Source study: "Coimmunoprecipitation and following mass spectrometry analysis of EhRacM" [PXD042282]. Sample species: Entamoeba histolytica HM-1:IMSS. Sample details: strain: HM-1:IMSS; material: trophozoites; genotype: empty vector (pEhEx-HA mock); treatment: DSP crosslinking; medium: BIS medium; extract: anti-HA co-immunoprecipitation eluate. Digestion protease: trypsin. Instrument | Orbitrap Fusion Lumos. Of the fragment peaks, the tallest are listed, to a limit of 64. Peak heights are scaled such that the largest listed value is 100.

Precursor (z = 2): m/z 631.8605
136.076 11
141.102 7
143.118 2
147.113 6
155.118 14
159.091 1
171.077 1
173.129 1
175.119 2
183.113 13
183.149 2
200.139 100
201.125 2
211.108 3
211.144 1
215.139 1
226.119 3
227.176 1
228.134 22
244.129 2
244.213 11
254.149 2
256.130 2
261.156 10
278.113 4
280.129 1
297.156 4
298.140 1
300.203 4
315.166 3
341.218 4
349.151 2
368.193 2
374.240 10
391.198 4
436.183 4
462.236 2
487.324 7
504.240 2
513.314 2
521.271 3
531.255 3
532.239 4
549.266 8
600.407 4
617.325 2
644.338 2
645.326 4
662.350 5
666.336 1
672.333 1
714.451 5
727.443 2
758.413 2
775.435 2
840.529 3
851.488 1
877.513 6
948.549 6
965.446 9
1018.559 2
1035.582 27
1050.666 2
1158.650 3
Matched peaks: 147.113 y1 | 261.156 y2 | 374.240 y3 | 487.324 y4 | 600.407 y5 | 714.451 y6 | 877.513 y7 | 948.549 y8 | 1035.582 y9 | 228.134 b2 | 315.166 b3 | 549.266 b5 | 244.129 y2-NH3 | 1018.559 y9-NH3 | 211.108 b2-NH3 | 297.156 b3-H2O | 298.140 b3-NH3 | 368.193 b4-H2O | 531.255 b5-H2O | 532.239 b5-NH3 | 200.139 a2 | 521.271 a5 | 173.129 int IS-CO | 183.113 int IS-H2O | 201.125 int IS | 227.176 int LL | 278.113 int YN | 341.218 int NLL | 349.151 int AYN | 391.198 int YNL | 436.183 int SAYN | 462.236 int AYNL | 136.076 immonium Y
Possible identities:
1. NISAYNLLLNK (0.99)
Mods: none
Elemental formula: C57H95N15O17
Calculated monoisotopic mass: 1261.7030 Da
Share of listed intensity explained: 75%
Bonds covered: 9 of 10
Observed mass: 1261.706 Da
Order taken from the database: N1-I2